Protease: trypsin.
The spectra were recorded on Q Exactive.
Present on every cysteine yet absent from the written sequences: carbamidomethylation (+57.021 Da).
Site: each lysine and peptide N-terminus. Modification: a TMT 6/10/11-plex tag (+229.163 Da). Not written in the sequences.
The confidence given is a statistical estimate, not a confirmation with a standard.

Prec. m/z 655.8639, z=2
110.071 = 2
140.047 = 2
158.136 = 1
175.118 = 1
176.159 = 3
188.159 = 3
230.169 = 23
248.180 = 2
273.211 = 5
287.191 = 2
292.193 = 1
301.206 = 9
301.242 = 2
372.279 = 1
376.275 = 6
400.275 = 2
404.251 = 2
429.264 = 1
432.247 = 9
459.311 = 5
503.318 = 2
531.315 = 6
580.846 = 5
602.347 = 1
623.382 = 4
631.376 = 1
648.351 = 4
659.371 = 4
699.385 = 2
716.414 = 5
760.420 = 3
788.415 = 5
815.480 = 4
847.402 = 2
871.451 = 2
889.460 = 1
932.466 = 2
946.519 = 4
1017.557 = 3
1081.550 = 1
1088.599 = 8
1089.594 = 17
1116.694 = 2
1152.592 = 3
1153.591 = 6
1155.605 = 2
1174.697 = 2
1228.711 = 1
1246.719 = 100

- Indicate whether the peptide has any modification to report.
  Modified: yes (oxidation on M6).

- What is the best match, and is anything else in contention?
    AMVQEM(ox)K | very strong, 99%

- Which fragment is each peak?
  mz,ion
376.275,y1
301.206,b1
432.247,b2
531.315,b3
659.371,b4
788.415,b5
459.311,y2-64
716.414,y4-64
815.480,y5-64
946.519,y6-64
871.451,b6-64
273.211,a1
404.251,a2
503.318,a3
631.376,a4
760.420,a5
230.169,cleaved tag

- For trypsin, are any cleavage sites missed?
  No, none.